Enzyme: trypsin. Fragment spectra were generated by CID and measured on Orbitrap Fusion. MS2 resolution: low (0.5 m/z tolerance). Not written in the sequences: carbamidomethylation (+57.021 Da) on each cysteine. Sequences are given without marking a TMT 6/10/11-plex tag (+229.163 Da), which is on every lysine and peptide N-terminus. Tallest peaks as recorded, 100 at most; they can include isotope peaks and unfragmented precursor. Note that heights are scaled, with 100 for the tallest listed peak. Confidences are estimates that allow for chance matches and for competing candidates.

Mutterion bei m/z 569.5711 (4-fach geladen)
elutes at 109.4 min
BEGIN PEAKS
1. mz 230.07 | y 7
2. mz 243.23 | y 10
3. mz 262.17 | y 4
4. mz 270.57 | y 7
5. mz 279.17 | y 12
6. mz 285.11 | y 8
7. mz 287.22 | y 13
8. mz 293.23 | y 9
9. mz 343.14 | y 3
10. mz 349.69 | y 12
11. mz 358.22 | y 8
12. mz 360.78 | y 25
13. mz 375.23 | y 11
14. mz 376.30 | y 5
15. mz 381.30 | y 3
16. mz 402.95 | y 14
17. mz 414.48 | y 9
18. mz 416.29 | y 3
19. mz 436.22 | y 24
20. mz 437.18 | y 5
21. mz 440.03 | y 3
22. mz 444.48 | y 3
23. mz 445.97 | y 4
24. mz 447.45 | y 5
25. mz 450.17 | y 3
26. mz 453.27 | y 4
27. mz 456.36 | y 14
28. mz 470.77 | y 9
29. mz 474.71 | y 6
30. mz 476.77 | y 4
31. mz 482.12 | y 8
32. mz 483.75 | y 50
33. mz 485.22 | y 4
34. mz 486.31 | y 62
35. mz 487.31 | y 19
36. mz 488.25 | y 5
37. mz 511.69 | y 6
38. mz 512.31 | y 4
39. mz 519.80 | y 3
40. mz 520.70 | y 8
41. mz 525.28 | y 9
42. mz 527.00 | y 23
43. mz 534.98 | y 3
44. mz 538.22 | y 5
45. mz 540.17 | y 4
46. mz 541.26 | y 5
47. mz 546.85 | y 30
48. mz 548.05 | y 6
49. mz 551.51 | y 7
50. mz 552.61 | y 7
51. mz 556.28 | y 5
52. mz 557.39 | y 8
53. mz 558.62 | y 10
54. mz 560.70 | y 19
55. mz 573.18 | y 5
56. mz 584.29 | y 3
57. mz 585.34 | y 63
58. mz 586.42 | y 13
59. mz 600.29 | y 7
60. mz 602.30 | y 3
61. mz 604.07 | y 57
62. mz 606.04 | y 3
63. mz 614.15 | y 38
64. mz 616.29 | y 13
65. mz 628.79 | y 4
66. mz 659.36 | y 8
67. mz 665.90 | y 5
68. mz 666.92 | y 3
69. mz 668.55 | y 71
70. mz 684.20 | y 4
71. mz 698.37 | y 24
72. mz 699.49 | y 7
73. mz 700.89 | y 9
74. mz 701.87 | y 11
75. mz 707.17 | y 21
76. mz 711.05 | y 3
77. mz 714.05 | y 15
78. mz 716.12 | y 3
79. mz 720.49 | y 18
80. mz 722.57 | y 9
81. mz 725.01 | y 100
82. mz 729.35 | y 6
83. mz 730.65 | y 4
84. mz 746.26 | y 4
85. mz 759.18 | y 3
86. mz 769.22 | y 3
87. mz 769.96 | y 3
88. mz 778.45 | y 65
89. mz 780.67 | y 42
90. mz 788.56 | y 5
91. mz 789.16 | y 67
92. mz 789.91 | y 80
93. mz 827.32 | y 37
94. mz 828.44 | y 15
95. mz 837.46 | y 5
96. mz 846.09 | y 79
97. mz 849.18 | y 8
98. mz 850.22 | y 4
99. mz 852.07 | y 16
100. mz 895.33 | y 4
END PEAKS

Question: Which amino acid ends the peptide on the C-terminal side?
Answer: R (arginine).

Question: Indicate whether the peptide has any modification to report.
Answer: No, none to report.

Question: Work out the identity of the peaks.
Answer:
| m/z | ion |
|---|---|
| 436.22 | y(3) +FNR |
| 573.18 | y(4) +H |
| 287.22 | y(4)++ |
| 720.49 | y(5) +F |
| 360.78 | y(5)++ |
| 604.07 | y(7)++ +KE |
| 668.55 | y(8)++ +E |
| 725.01 | y(9)++ +L |
| 483.75 | y(9)+++ |
| 789.91 | y(10)++ +E |
| 846.09 | y(11)++ +L |
| 358.22 | b(1) +Q |
| 486.31 | b(2) +Q |
| 585.34 | b(3) +V |
| 698.37 | b(4) +L |
| 714.05 | b(8)++ |
| 778.45 | b(9)++ +E |
| 852.07 | b(10)++ +F |
| 614.15 | b(11)+++ +H |
| 556.28 | y(4)-NH3 |
| 557.39 | a(3) |
| 437.18 | y(3) 13C |
| 487.31 | b(2) 13C |
| 586.42 | b(3) 13C |
| 699.49 | b(4) 13C |

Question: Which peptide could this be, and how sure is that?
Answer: {"QQVLELEKEFHFNR": "near certain"}

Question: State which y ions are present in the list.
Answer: y3, y4, y5, y7, y8, y9, y10 and y11.

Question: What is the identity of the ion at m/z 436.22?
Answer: The signal at m/z 436.22 corresponds to y(3), namely the last 3 residues (FNR), charge 1+.

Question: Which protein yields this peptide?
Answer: Homeobox protein Hox-A4 (HOXA4, Q00056), residues 225 to 238 (shared; other genes: 1).

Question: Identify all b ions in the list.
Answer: b1, b2, b3, b4, b8, b9, b10 and b11.